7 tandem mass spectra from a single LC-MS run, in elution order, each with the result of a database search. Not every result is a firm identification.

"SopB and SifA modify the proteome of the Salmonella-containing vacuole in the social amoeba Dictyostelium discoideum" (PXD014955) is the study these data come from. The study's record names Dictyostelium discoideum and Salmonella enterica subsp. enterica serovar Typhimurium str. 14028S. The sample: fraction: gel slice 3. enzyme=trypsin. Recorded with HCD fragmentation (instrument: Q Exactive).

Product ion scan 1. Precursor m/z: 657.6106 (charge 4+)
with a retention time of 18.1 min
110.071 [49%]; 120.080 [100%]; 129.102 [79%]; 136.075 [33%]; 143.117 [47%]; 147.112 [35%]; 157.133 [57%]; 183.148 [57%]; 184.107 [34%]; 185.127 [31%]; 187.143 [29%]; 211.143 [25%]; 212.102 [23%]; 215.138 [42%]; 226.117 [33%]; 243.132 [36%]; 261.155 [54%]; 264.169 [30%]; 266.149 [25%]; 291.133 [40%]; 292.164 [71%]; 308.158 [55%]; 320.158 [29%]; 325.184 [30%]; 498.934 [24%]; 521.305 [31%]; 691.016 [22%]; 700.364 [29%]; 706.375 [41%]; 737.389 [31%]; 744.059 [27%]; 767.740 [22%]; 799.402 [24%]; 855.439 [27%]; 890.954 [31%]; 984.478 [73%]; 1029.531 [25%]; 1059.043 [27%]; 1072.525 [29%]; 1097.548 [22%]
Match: NPIAITNSIRPIHTINSFDLFNK isolated at M+2
Confidence: 0.90
Assignments:
110.071 [49%] [immonium H]; 120.080 [100%] [immonium F]; 129.102 [79%] [y1-H2O]; 136.075 [33%] [n/a]; 143.117 [47%] [n/a]; 147.112 [35%] [y1]; 157.133 [57%] [internal-IA-CO]; 183.148 [57%] [internal-PI-CO]; 184.107 [34%] [a2]; 185.127 [31%] [internal-IA]; 187.143 [29%] [internal-IT-CO]; 211.143 [25%] [internal-PI]; 212.102 [23%] [b2]; 215.138 [42%] [internal-IT]; 226.117 [33%] [n/a]; 243.132 [36%] [n/a]; 261.155 [54%] [y2]; 264.169 [30%] [n/a]; 266.149 [25%] [n/a]; 291.133 [40%] [n/a]; 292.164 [71%] [n/a]; 308.158 [55%] [b3-NH3]; 320.158 [29%] [n/a]; 325.184 [30%] [b3]; 498.934 [24%] [n/a]; 521.305 [31%] [y4]; 691.016 [22%] [n/a]; 700.364 [29%] [n/a]; 706.375 [41%] [y18+++]; 737.389 [31%] [n/a]; 744.059 [27%] [y19+++]; 767.740 [22%] [y20+++]; 799.402 [24%] [n/a]; 855.439 [27%] [n/a]; 890.954 [31%] [n/a]; 984.478 [73%] [y8]; 1029.531 [25%] [n/a]; 1059.043 [27%] [y18++]; 1072.525 [29%] [n/a]; 1097.548 [22%] [y9]

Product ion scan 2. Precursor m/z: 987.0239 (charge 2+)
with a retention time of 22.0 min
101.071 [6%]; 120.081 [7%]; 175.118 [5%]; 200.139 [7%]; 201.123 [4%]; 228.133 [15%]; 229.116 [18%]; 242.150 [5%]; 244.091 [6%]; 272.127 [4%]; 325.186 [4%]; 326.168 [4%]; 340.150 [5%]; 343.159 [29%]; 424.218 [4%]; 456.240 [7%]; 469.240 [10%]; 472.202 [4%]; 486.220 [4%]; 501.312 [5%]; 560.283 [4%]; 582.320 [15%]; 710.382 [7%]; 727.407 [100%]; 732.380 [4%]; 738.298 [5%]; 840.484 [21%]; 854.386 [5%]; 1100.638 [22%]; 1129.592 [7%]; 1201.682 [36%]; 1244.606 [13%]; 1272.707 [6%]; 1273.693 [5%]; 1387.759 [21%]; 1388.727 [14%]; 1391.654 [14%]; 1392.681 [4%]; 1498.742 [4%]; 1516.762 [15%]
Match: VENLEDATIFIPEVLNR isolated at M+1
Confidence: 0.99
Assignments:
101.071 [6%] [n/a]; 120.081 [7%] [immonium F]; 175.118 [5%] [y1]; 200.139 [7%] [internal-NL-CO]; 201.123 [4%] [a2]; 228.133 [15%] [internal-NL]; 229.116 [18%] [b2]; 242.150 [5%] [n/a]; 244.091 [6%] [internal-EN]; 272.127 [4%] [n/a]; 325.186 [4%] [n/a]; 326.168 [4%] [internal-PEV]; 340.150 [5%] [n/a]; 343.159 [29%] [b3]; 424.218 [4%] [n/a]; 456.240 [7%] [b4]; 469.240 [10%] [n/a]; 472.202 [4%] [internal-NLED]; 486.220 [4%] [internal-ENLE]; 501.312 [5%] [y4]; 560.283 [4%] [n/a]; 582.320 [15%] [n/a]; 710.382 [7%] [y6-NH3]; 727.407 [100%] [y6]; 732.380 [4%] [n/a]; 738.298 [5%] [n/a]; 840.484 [21%] [y7]; 854.386 [5%] [b8-H2O]; 1100.638 [22%] [y9]; 1129.592 [7%] [n/a]; 1201.682 [36%] [y10]; 1244.606 [13%] [n/a]; 1272.707 [6%] [y11]; 1273.693 [5%] [n/a]; 1387.759 [21%] [y12]; 1388.727 [14%] [n/a]; 1391.654 [14%] [n/a]; 1392.681 [4%] [n/a]; 1498.742 [4%] [n/a]; 1516.762 [15%] [n/a]

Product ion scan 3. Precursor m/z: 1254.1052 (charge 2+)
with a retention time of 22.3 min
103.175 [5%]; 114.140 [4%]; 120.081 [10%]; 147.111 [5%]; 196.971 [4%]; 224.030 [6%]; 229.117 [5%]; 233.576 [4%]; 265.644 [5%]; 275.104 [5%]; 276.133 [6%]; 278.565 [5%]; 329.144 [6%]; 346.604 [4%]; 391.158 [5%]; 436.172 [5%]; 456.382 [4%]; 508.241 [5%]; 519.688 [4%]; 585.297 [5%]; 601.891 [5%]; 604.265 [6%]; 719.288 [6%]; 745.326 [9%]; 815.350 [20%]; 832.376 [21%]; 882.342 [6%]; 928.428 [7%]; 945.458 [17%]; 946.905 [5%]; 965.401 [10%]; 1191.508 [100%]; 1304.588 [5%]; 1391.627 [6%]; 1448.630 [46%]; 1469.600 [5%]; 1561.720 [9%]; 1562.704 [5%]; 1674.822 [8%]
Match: LDFQDNVLIGSIPEGYC[Carbamidomethyl]QFYK isolated at M+1
Confidence: 0.99
Assignments:
103.175 [5%] [n/a]; 114.140 [4%] [n/a]; 120.081 [10%] [immonium F]; 147.111 [5%] [y1]; 196.971 [4%] [n/a]; 224.030 [6%] [n/a]; 229.117 [5%] [b2]; 233.576 [4%] [n/a]; 265.644 [5%] [n/a]; 275.104 [5%] [n/a]; 276.133 [6%] [internal-FQ]; 278.565 [5%] [n/a]; 329.144 [6%] [internal-DNV]; 346.604 [4%] [n/a]; 391.158 [5%] [internal-DFQ]; 436.172 [5%] [n/a]; 456.382 [4%] [n/a]; 508.241 [5%] [n/a]; 519.688 [4%] [n/a]; 585.297 [5%] [y4]; 601.891 [5%] [n/a]; 604.265 [6%] [n/a]; 719.288 [6%] [n/a]; 745.326 [9%] [y5]; 815.350 [20%] [b7-NH3]; 832.376 [21%] [b7]; 882.342 [6%] [n/a]; 928.428 [7%] [b8-NH3]; 945.458 [17%] [b8]; 946.905 [5%] [n/a]; 965.401 [10%] [y7]; 1191.508 [100%] [y9]; 1304.588 [5%] [y10]; 1391.627 [6%] [y11]; 1448.630 [46%] [y12]; 1469.600 [5%] [n/a]; 1561.720 [9%] [y13]; 1562.704 [5%] [n/a]; 1674.822 [8%] [y14]

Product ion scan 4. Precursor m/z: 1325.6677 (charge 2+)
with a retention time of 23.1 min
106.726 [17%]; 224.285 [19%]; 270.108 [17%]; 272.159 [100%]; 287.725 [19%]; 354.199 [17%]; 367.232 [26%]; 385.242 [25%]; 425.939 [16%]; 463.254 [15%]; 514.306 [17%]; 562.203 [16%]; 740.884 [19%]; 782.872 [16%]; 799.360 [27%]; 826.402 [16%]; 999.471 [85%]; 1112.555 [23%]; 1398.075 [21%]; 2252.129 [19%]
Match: SLALFLGPDFM[Oxidation]TDLITVETADHAR isolated at M+1
Confidence: 0.60
Runners-up: anything else (confidence 0.40)
Assignments:
106.726 [17%] [n/a]; 224.285 [19%] [n/a]; 270.108 [17%] [internal-GPD]; 272.159 [100%] [b3]; 287.725 [19%] [n/a]; 354.199 [17%] [n/a]; 367.232 [26%] [b4-H2O]; 385.242 [25%] [b4]; 425.939 [16%] [n/a]; 463.254 [15%] [n/a]; 514.306 [17%] [b5-H2O]; 562.203 [16%] [n/a]; 740.884 [19%] [n/a]; 782.872 [16%] [n/a]; 799.360 [27%] [y7]; 826.402 [16%] [n/a]; 999.471 [85%] [y9]; 1112.555 [23%] [y10]; 1398.075 [21%] [n/a]; 2252.129 [19%] [n/a]

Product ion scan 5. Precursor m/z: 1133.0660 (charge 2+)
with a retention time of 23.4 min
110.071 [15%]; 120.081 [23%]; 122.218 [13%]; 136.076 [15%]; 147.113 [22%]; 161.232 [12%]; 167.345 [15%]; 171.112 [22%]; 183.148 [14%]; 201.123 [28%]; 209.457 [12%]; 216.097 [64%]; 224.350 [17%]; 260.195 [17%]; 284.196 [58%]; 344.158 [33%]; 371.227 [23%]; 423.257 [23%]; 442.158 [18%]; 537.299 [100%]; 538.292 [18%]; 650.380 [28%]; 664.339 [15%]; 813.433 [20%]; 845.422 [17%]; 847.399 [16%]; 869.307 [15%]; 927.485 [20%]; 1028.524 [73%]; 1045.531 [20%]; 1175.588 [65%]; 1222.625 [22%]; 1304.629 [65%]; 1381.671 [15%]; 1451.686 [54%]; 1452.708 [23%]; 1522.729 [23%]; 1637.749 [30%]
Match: GLISQQDAFEFTNYINYLK isolated at M+1
Confidence: 0.99
Assignments:
110.071 [15%] [n/a]; 120.081 [23%] [immonium F]; 122.218 [13%] [n/a]; 136.076 [15%] [immonium Y]; 147.113 [22%] [y1]; 161.232 [12%] [n/a]; 167.345 [15%] [n/a]; 171.112 [22%] [b2]; 183.148 [14%] [n/a]; 201.123 [28%] [internal-IS]; 209.457 [12%] [n/a]; 216.097 [64%] [internal-SQ]; 224.350 [17%] [n/a]; 260.195 [17%] [y2]; 284.196 [58%] [b3]; 344.158 [33%] [n/a]; 371.227 [23%] [b4]; 423.257 [23%] [y3]; 442.158 [18%] [n/a]; 537.299 [100%] [y4]; 538.292 [18%] [n/a]; 650.380 [28%] [y5]; 664.339 [15%] [n/a]; 813.433 [20%] [y6]; 845.422 [17%] [n/a]; 847.399 [16%] [n/a]; 869.307 [15%] [n/a]; 927.485 [20%] [y7]; 1028.524 [73%] [y8]; 1045.531 [20%] [n/a]; 1175.588 [65%] [y9]; 1222.625 [22%] [n/a]; 1304.629 [65%] [y10]; 1381.671 [15%] [n/a]; 1451.686 [54%] [b13]; 1452.708 [23%] [n/a]; 1522.729 [23%] [y12]; 1637.749 [30%] [y13]

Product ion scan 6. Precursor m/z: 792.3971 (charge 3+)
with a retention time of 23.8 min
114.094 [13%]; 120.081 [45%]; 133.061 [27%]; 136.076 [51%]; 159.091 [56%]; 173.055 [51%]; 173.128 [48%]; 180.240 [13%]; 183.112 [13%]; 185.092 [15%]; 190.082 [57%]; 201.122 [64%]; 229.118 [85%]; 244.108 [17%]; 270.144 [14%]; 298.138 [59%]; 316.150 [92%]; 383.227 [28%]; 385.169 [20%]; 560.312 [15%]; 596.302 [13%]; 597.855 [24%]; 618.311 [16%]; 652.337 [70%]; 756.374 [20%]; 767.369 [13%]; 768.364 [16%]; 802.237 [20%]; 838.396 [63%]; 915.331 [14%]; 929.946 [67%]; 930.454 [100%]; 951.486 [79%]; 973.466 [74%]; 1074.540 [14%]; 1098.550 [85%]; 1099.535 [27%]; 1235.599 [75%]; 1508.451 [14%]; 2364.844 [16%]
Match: LDSLSPSYYLHFLADGLSYGR isolated at M+1
Confidence: 0.99
Assignments:
114.094 [13%] [n/a]; 120.081 [45%] [immonium F]; 133.061 [27%] [n/a]; 136.076 [51%] [immonium Y]; 159.091 [56%] [n/a]; 173.055 [51%] [internal-DG]; 173.128 [48%] [n/a]; 180.240 [13%] [n/a]; 183.112 [13%] [n/a]; 185.092 [15%] [internal-SP]; 190.082 [57%] [n/a]; 201.122 [64%] [a2]; 229.118 [85%] [b2]; 244.108 [17%] [n/a]; 270.144 [14%] [n/a]; 298.138 [59%] [b3-H2O]; 316.150 [92%] [b3]; 383.227 [28%] [n/a]; 385.169 [20%] [n/a]; 560.312 [15%] [n/a]; 596.302 [13%] [n/a]; 597.855 [24%] [n/a]; 618.311 [16%] [y11++]; 652.337 [70%] [y6]; 756.374 [20%] [y13++]; 767.369 [13%] [y7]; 768.364 [16%] [n/a]; 802.237 [20%] [n/a]; 838.396 [63%] [y8]; 915.331 [14%] [n/a]; 929.946 [67%] [y16++]; 930.454 [100%] [y16++ 13C]; 951.486 [79%] [y9]; 973.466 [74%] [y17++]; 1074.540 [14%] [n/a]; 1098.550 [85%] [y10]; 1099.535 [27%] [n/a]; 1235.599 [75%] [y11]; 1508.451 [14%] [n/a]; 2364.844 [16%] [n/a]

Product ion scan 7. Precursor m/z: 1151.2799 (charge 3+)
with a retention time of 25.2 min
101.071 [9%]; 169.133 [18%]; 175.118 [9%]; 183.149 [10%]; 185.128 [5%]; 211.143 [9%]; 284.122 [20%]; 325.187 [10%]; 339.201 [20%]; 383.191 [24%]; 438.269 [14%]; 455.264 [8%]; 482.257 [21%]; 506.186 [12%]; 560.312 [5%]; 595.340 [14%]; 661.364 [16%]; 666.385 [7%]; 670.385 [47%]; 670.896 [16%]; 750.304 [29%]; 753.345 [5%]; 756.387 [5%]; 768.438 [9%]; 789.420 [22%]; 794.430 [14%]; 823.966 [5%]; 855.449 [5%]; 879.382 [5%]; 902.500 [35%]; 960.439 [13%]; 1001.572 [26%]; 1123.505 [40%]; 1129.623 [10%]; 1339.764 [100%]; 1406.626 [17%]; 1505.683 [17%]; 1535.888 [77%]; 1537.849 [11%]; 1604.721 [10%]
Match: [Formyl]-FSQDPFPLYPGEVVIAQPVPLQVIQTNSALR
Confidence: 0.75
Runners-up: FS[Formyl]QDPFPLYPGEVVIAQPVPLQVIQTNSALR (confidence 0.10); anything else (confidence 0.15)
The site of the modification is ambiguous.
Assignments, taking the likeliest candidate:
101.071 [9%] [immonium Q]; 169.133 [18%] [n/a]; 175.118 [9%] [y1]; 183.149 [10%] [internal-PL-CO]; 185.128 [5%] [internal-IA]; 211.143 [9%] [internal-PL]; 284.122 [20%] [internal-PGE]; 325.187 [10%] [internal-QPV]; 339.201 [20%] [internal-PLQ]; 383.191 [24%] [internal-PGEV]; 438.269 [14%] [internal-VPLQ]; 455.264 [8%] [internal-PFPL]; 482.257 [21%] [internal-PGEVV]; 506.186 [12%] [b4]; 560.312 [5%] [y5]; 595.340 [14%] [internal-PGEVVI]; 661.364 [16%] [y6]; 666.385 [7%] [n/a]; 670.385 [47%] [y12++]; 670.896 [16%] [n/a]; 750.304 [29%] [b6]; 753.345 [5%] [n/a]; 756.387 [5%] [n/a]; 768.438 [9%] [y14++]; 789.420 [22%] [y7]; 794.430 [14%] [n/a]; 823.966 [5%] [y15-NH3++]; 855.449 [5%] [n/a]; 879.382 [5%] [n/a]; 902.500 [35%] [y8]; 960.439 [13%] [b8]; 1001.572 [26%] [y9]; 1123.505 [40%] [b9]; 1129.623 [10%] [y10]; 1339.764 [100%] [y12]; 1406.626 [17%] [b12]; 1505.683 [17%] [b13]; 1535.888 [77%] [y14]; 1537.849 [11%] [n/a]; 1604.721 [10%] [n/a]